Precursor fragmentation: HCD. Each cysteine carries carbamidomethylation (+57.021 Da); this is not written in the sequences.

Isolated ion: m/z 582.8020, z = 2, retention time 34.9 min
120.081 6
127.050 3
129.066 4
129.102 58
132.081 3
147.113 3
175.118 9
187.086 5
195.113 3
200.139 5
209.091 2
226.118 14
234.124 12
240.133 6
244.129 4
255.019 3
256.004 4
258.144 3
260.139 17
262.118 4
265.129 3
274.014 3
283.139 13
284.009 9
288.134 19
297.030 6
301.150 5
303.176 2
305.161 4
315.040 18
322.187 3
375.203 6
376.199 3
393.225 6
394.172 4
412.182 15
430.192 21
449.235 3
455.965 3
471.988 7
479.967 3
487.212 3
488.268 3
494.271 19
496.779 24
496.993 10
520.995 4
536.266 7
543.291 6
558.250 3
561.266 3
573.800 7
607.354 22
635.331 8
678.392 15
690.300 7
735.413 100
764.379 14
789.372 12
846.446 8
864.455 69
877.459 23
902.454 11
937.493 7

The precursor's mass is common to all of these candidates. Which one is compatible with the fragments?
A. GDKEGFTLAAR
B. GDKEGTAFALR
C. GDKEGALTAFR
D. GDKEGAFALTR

Select C (GDKEGALTAFR).

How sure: high
Annotated peaks: {"immonium F": 120.081, "internal GA": 129.066, "y1": 175.118, "internal KE-H2O": 240.133, "internal DK": 244.129, "internal KE": 258.144, "b3-H2O": 283.139, "b3": 301.150, "y2-NH3": 305.161, "y2": 322.187, "y3-NH3": 376.199, "y3": 393.225, "b4-H2O": 412.182, "b4": 430.192, "b5": 487.212, "y9-NH3^2+": 488.268, "y4": 494.271, "y9^2+": 496.779, "b6": 558.250, "parent-H2O^2+": 573.800, "y5": 607.354, "y6": 678.392, "y7": 735.413, "y8-H2O": 846.446, "y8": 864.455}